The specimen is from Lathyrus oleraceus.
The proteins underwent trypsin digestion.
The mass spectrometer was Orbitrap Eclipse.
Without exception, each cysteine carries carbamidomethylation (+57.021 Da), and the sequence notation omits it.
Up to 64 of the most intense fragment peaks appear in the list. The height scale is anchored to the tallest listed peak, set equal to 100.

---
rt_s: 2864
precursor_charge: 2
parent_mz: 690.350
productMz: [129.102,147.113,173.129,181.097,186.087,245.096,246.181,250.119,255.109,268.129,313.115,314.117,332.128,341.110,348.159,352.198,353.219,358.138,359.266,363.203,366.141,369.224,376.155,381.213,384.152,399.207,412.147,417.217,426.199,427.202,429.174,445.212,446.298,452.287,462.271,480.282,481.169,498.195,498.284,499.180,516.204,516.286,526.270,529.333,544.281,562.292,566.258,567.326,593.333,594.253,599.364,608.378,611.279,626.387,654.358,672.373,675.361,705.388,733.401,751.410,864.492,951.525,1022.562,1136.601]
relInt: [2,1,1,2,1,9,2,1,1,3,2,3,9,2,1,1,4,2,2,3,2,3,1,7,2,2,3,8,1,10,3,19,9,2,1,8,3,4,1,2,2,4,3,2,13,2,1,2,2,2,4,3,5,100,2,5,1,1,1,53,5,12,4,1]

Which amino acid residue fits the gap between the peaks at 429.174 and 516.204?
The distance between the peaks is 87.030, which fits the residue mass of serine (S), 87.032.

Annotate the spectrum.
369.22 y3 +PPR; 567.33 y5 +PT; 654.36 y6 +S; 751.41 y7 +P; 864.49 y8 +I; 951.53 y9 +S; 1022.56 y10 +A; 1136.60 y11 +N; 358.14 b4; 429.17 b5 +A; 516.20 b6 +S; 352.20 y3-NH3; 733.40 y7-H2O; 341.11 b4-NH3; 412.15 b5-NH3; 498.20 b6-H2O; 499.18 b6-NH3; 611.28 b7-H2O

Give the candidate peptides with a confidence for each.
1) N(+0.98)GANASIPSPTPPR (prob. 95%)